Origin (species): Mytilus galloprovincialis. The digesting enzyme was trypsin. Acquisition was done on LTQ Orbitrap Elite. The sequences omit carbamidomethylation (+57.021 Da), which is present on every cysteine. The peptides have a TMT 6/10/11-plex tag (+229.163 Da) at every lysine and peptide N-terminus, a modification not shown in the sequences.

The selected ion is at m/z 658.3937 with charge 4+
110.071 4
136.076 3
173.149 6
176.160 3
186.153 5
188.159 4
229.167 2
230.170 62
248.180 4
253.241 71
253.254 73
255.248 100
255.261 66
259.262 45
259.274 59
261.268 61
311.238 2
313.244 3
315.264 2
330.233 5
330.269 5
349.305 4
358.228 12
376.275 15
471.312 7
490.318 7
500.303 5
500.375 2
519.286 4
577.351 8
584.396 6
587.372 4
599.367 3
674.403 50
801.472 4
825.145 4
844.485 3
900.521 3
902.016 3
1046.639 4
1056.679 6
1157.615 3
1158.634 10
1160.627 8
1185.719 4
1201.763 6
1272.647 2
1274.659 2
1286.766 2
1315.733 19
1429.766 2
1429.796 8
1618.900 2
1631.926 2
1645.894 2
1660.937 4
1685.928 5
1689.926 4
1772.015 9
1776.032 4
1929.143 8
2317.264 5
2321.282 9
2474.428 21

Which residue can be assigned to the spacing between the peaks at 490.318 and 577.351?
The two peaks differ by 87.033; this matches serine (S), residue mass 87.032.

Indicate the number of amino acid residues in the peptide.
It has 15 residues.

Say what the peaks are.
376.275 (y1) | 490.318 (y2) | 577.351 (y3) | 674.403 (y4) | 1201.763 (y7) | 358.228 (b1) | 471.312 (b2) | 584.396 (b3) | 1056.679 (b5) | 1185.719 (b6) | 1429.796 (b8) | 330.233 (a1) | 230.170 (whole tag)

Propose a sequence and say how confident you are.
1) QLIKDEEDKGIPSNK (confidence 0.99)

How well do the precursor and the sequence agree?
The error is -0.2 ppm, given a calculated m/z of 658.3938.

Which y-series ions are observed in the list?
y1, y2, y3, y4 and y7.